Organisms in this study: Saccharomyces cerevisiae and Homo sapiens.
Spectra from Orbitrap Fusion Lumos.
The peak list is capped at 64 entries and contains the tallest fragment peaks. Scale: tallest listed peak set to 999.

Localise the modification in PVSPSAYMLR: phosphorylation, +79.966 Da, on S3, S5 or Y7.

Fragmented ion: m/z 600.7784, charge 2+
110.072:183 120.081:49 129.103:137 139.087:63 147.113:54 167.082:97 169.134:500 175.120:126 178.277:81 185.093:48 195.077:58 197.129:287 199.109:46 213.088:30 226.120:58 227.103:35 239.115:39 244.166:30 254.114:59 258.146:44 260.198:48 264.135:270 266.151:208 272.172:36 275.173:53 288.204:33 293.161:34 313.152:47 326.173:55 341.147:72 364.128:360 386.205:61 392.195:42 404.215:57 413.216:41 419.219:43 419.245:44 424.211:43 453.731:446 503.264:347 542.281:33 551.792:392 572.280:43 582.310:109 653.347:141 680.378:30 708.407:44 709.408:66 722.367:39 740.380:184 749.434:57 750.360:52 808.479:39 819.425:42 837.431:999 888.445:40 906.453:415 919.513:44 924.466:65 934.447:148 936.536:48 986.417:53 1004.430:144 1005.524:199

The site is S3, and the peptide is written PVS[Phospho]PSAYMLR. On the basis of b3 at 364.128, y6 at 740.380 and y7 at 837.431, the site that fits is S3, not S5. When tested against b3 at 364.128, y6 at 740.380 and y7 at 837.431, the placement at S3 holds and the placement at Y7 does not.

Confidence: 99%
Assignments: 175.12 [y1], 288.20 [y2], 419.25 [y3], 582.31 [y4], 653.35 [y5], 740.38 [y6], 837.43 [y7], 419.22 [y7^2+], 1004.43 [y8], 197.13 [b2], 364.13 [b3], 722.37 [y6-H2O], 819.43 [y7-H2O], 906.45 [y8-H3PO4], 986.42 [y8-H2O], 453.73 [y8-H3PO4^2+], 1005.52 [y9-H3PO4], 503.26 [y9-H3PO4^2+], 266.15 [b3-H3PO4], 169.13 [a2], 551.79 [p-H3PO4^2+], 167.08 [internal PS-H2O], 185.09 [internal PS]